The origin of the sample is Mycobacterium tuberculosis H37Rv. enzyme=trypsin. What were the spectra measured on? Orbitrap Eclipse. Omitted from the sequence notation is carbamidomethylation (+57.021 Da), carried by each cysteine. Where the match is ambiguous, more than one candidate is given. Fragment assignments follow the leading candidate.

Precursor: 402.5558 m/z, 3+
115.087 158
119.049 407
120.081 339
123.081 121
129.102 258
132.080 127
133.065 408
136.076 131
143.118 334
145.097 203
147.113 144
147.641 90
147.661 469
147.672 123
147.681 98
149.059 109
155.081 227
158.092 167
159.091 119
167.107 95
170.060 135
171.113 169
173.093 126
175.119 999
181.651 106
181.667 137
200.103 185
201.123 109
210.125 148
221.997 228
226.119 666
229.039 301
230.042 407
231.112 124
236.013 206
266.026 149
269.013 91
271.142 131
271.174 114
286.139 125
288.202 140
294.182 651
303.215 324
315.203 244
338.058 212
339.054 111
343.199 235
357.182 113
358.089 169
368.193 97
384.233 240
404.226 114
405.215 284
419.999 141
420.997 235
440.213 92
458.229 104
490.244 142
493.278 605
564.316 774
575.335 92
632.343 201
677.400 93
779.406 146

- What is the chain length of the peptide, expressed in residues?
  12 residues.

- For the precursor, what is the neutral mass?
  The neutral mass is 1204.646 Da, from (m/z − 1.00728) × 3.

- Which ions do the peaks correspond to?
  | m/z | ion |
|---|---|
| 147.113 | y1 |
| 294.182 | y2 |
| 493.278 | y4 |
| 564.316 | y5 |
| 677.400 | y6 |
| 173.093 | b2 |
| 343.199 | b4 |
| 129.102 | y1-H2O |
| 405.215 | y3-NH3 |
| 155.081 | b2-H2O |
| 226.119 | b3-H2O |
| 145.097 | a2 |
| 315.203 | a4 |
| 271.142 | int(AAQ) |
| 286.139 | int(VAD) |
| 120.081 | Imm-F |

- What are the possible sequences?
  ATAVADIAAQFK
Confidence: near certain, 99%

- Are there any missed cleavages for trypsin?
  No.

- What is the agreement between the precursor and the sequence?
  We calculate m/z 402.5557, so the error is +0.3 ppm.

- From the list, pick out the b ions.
  b2 and b4.

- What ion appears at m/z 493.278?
  You are looking at y4 at m/z 493.278, which corresponds to the last 4 residues (AQFK), charge 1+.